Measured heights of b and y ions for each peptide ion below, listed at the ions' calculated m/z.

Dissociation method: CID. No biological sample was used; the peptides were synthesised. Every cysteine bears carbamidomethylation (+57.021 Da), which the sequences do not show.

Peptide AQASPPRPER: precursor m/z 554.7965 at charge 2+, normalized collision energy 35
175.119 38 y1
200.103 33 b2
271.140 16 b3
304.162 1 y2
327.688 3 y5(2+)
358.172 10 b4
376.214 42 y6(2+)
401.214 56 y3
403.219 1 b8(2+)
419.730 21 y7(2+)
455.225 23 b5
455.249 23 y8(2+)
467.741 1 b9(2+)
519.278 13 y9(2+)
654.368 9 y5
708.379 41 b7
751.421 34 y6
805.432 2 b8
838.453 8 y7
909.490 20 y8
934.474 100 b9

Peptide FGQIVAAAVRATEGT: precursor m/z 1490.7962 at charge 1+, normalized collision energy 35
446.240 1 b4
545.308 1 b5
616.345 1 b6
634.315 2 y6
687.382 4 b7
733.384 2 y7
758.420 9 b8
804.421 3 y8
857.488 6 b9
875.458 5 y9
946.495 4 y10
1013.589 22 b10
1045.564 3 y11
1084.626 3 b11
1158.648 6 y12
1185.674 7 b12
1286.706 37 y13
1314.716 100 b13
1343.728 6 y14
1371.738 23 b14

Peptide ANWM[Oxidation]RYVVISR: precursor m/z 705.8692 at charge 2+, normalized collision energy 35
262.151 9 y2
287.190 1 y5(2+)
338.155 3 b5(2+)
372.167 6 b3
375.235 7 y3
419.687 1 b6(2+)
469.221 1 b7(2+)
474.303 7 y4
518.755 7 b8(2+)
519.202 2 b4
520.289 3 y8(2+)
573.372 7 y5
575.297 28 b9(2+)
613.329 12 y9(2+)
618.813 14 b10(2+)
670.351 23 y10(2+)
675.303 100 b5
736.435 7 y6
838.366 3 b6
892.536 3 y7
937.435 9 b7
1036.503 14 b8
1039.572 3 y8
1149.587 7 b9
1225.651 1 y9
1236.619 10 b10
1339.694 1 y10

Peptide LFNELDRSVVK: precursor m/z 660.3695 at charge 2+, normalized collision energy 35
246.181 20 y2
261.160 13 b2
345.250 4 y3
352.208 1 y6(2+)
375.203 5 b3
408.751 2 y7(2+)
432.282 8 y4
473.272 2 y8(2+)
488.248 4 b8(2+)
504.245 14 b4
530.293 49 y9(2+)
537.783 2 b9(2+)
588.383 94 y5
603.828 32 y10(2+)
617.329 6 b5
703.410 24 y6
732.356 29 b6
816.494 28 y7
888.457 10 b7
945.536 13 y8
975.489 10 b8
1059.579 28 y9
1074.558 86 b9
1173.626 100 b10
1206.648 1 y10

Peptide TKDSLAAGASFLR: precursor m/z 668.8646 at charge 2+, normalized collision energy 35
230.150 12 b2
288.203 2 y2
325.685 1 y6(2+)
344.187 1 b7(2+)
345.177 12 b3
361.203 1 y7(2+)
408.217 1 b9(2+)
432.209 5 b4
435.271 7 y3
453.264 1 y9(2+)
496.780 1 y10(2+)
522.303 18 y4
525.267 1 b11(2+)
545.293 27 b5
554.293 1 y11(2+)
593.341 13 y5
616.330 28 b6
618.341 10 y12(2+)
650.362 79 y6
687.367 26 b7
721.399 72 y7
744.389 8 b8
792.436 100 y8
815.426 12 b9
902.458 5 b10
905.520 18 y9
992.552 35 y10
1049.526 2 b11
1107.579 66 y11
1162.610 6 b12
1235.674 1 y12